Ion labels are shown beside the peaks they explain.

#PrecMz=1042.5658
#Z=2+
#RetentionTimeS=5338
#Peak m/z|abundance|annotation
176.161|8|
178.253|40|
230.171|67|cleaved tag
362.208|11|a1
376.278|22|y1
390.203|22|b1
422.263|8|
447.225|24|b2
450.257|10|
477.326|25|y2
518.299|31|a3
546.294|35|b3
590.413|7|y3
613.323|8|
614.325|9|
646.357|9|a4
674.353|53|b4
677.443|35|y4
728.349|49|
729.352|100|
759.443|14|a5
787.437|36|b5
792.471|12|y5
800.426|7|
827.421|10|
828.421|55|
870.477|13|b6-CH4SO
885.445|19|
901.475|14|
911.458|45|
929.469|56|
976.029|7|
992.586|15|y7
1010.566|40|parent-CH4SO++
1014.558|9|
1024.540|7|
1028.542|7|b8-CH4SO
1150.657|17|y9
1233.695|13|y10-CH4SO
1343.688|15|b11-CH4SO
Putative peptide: (tmt)-C(cam)GVQLM(ox)GTSLDSITK(tmt)
Chance of being right: 99%
PTMs: a TMT 6/10/11-plex tag on the N-terminus, carbamidomethylation on C1, oxidation on M6 and a TMT 6/10/11-plex tag on K15; Calculated mass: 2083.1059 Da; Intensity explained: 53%; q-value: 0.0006; From protein: Carbamoyl phosphate synthase large chain (carB, B8FT10); Location: 117-131; Species: Desulfitobacterium hafniense

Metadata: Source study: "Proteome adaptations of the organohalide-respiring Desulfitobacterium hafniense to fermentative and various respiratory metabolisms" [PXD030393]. Sample source (organism): Desulfitobacterium hafniense DCB-2. Sample details: strain: DCB-2; material: cells; extract: OFF-Gel peptide fraction; fraction: 06. The digesting enzyme was trypsin. Spectra from Orbitrap Fusion Lumos, fragmentation method HCD.